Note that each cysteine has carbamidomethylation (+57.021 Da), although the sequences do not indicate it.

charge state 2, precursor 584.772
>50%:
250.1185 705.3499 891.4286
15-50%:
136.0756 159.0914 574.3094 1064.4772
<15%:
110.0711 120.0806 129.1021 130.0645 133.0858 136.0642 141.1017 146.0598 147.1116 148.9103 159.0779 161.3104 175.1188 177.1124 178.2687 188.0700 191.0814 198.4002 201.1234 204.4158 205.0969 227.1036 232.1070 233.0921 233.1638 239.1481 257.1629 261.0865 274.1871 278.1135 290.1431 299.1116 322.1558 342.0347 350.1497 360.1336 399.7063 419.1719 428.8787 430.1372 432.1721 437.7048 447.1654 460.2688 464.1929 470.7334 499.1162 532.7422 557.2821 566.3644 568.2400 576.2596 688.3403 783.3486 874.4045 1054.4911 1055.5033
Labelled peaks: {"imm Y": 136.0756, "imm W": 159.0914, "y(1)": 175.1188, "a(2)": 250.1185, "y(2)-NH3": 257.1629, "b(2)-NH3": 261.0865, "y(2)": 274.1871, "b(2)": 278.1135, "internal YW-CO": 322.1558, "internal YW": 350.1497, "internal WMN": 432.1721, "y(6)-NH3++": 437.7048, "b(3)-NH3": 447.1654, "y(3)": 460.2688, "b(3)": 464.1929, "y(4)-NH3": 557.2821, "y(4)": 574.3094, "prec-NH3++": 576.2596, "y(5)": 705.3499, "y(6)-NH3": 874.4045, "y(6)": 891.4286, "y(7)": 1054.4911}
Plausible peptides:
- NYWMNWVR - near certain, 99%
Share of listed intensity explained: 75%; Backbone bonds with an ion: 7 of 7; Neutral mass: 1167.529 Da; Order taken from the database: none

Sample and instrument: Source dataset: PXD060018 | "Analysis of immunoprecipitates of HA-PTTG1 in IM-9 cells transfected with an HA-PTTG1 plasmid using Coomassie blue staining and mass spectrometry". The biological material was derived from Homo sapiens. The sample: strain: IM-9; material: cells; genotype: overexpression of HA-PTTG1; treatment: anti-HA immunoprecipitation (bait HA-PTTG1); extract: anti-HA agarose immunoprecipitate, SDS-PAGE gel bands. Enzyme used for proteolysis: trypsin. MS/MS on LTQ Orbitrap, fragmentation by HCD.